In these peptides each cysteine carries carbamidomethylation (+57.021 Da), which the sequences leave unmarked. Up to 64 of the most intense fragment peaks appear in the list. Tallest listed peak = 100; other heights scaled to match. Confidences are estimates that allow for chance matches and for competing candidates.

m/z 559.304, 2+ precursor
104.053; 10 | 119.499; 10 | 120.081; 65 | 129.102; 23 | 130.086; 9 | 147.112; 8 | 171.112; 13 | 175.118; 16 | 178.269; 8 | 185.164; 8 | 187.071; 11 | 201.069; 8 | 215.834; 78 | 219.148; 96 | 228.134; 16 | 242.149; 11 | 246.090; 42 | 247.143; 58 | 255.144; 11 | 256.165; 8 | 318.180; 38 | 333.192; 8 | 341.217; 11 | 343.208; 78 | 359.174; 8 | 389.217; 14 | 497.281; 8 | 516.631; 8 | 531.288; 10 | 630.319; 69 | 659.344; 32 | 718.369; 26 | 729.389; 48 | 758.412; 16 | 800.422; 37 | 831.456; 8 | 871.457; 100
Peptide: FVAAVATDAPR 0.99
Chemical formula: C50H80N14O15 | Bonds covered: 6 of 10 | Measured neutral mass: 1116.593 Da | Residues the ladder does not order: F1-V2, A6-D8, A9-P10
Assignments:
104.053; 10 unknown | 119.499; 10 unknown | 120.081; 65 imm. F | 129.102; 23 unknown | 130.086; 9 unknown | 147.112; 8 unknown | 171.112; 13 internal VA | 175.118; 16 y_1 | 178.269; 8 unknown | 185.164; 8 unknown | 187.071; 11 internal DA | 201.069; 8 unknown | 215.834; 78 unknown | 219.148; 96 a_2 | 228.134; 16 unknown | 242.149; 11 internal VAA | 246.090; 42 unknown | 247.143; 58 b_2 | 255.144; 11 y_2-NH3 | 256.165; 8 unknown | 318.180; 38 b_3 | 333.192; 8 unknown | 341.217; 11 internal VAAV | 343.208; 78 y_3 | 359.174; 8 unknown | 389.217; 14 b_4 | 497.281; 8 unknown | 516.631; 8 unknown | 531.288; 10 unknown | 630.319; 69 y_6 | 659.344; 32 unknown | 718.369; 26 unknown | 729.389; 48 y_7 | 758.412; 16 unknown | 800.422; 37 y_8 | 831.456; 8 unknown | 871.457; 100 y_9

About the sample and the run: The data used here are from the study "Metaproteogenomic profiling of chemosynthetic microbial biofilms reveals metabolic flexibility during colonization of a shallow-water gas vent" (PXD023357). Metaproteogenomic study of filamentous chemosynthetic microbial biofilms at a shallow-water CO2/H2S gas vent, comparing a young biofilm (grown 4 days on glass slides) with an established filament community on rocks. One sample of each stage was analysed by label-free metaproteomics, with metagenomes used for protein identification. Digestion enzyme: trypsin.